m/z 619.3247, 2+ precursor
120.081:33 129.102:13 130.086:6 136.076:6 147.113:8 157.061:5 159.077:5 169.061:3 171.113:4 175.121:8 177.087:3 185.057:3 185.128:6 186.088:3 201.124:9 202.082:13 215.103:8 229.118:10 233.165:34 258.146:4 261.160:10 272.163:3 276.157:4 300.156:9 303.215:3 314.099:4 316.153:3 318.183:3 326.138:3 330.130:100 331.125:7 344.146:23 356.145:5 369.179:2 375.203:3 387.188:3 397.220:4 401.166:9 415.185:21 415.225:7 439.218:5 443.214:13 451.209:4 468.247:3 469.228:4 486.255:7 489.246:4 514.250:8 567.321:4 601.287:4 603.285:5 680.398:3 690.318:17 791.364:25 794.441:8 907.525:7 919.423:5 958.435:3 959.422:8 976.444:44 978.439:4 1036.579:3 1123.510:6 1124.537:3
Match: SNELNLKYEK, 90%
Molecular formula: C54H88N14O19
Calculated mass: 1236.6350 Da
Precursor error: -0.1 ppm
Bond coverage: 7 of 9
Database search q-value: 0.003
Source protein: ATP synthase CF0 subunit B (atpG, A0A6B7ILF6)
Location: 73-82
Order not fixed by the main ion series: S1-N2, L6-K7
Peak annotations: y1-H2O = 129.102 | y1-NH3 = 130.086 | Y immonium = 136.076 | y1 = 147.113 | b2-NH3 = 185.057 | b2 = 202.082 | y2-H2O = 258.146 | y2 = 276.157 | b3-NH3 = 314.099 | b3 = 331.125 | y3 = 439.218 | y5 = 680.398 | y6 = 794.441 | y7 = 907.525

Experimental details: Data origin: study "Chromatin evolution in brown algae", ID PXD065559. The study surveys histone post-translational modifications across brown algae and an outgroup to trace chromatin evolution. Histones from fertile gametophytes of several species were profiled by mass spectrometry to identify modifications, alongside ChIP-seq and RNA-seq. Conditions of this sample: organism: Undaria pinnatifida; medium: Provasoli enriched seawater; extract: acid-extracted histones, in-gel trypsin digest; method: Orbitrap Astral, data-dependent acquisition. Peptides were generated by digestion with trypsin. Acquired with HCD fragmentation.